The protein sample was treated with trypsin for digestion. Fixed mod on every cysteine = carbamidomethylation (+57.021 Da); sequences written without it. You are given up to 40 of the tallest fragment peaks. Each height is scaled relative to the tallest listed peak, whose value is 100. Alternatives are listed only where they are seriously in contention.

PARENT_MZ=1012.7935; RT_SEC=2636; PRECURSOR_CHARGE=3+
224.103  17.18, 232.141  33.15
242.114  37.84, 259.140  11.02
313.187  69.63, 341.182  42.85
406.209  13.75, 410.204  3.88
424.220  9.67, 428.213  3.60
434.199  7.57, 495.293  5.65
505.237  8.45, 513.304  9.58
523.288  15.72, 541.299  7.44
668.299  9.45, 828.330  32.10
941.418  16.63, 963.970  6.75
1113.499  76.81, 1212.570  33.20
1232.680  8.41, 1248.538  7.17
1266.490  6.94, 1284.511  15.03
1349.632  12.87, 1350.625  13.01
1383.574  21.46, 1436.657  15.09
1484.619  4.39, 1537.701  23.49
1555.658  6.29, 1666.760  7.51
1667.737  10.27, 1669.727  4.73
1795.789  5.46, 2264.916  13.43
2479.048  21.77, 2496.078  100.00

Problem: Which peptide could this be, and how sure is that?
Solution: SLPSGVPSSSNNNEETSHVTALCYASDGR
Confidence: 0.99

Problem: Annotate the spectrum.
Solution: 224.103 int(PSG-H2O); 232.141 y2; 242.114 int(PSG); 341.182 int(PSGV); 424.220 b5-H2O; 434.199 y4; 505.237 y5; 513.304 a6; 523.288 b6-H2O; 541.299 b6; 668.299 y6; 828.330 y7; 941.418 y8; 1113.499 y10; 1212.570 y11; 1248.538 y23 2+; 1349.632 y12; 1350.625 y12 isotope; 1436.657 y13; 1537.701 y14; 1666.760 y15; 1669.727 b17-H2O; 1795.789 y16; 2479.048 y23-NH3; 2496.078 y23

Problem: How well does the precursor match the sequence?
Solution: With a calculated m/z of 1012.7915, the error comes to +2.0 ppm.

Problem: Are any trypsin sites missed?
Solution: There are none.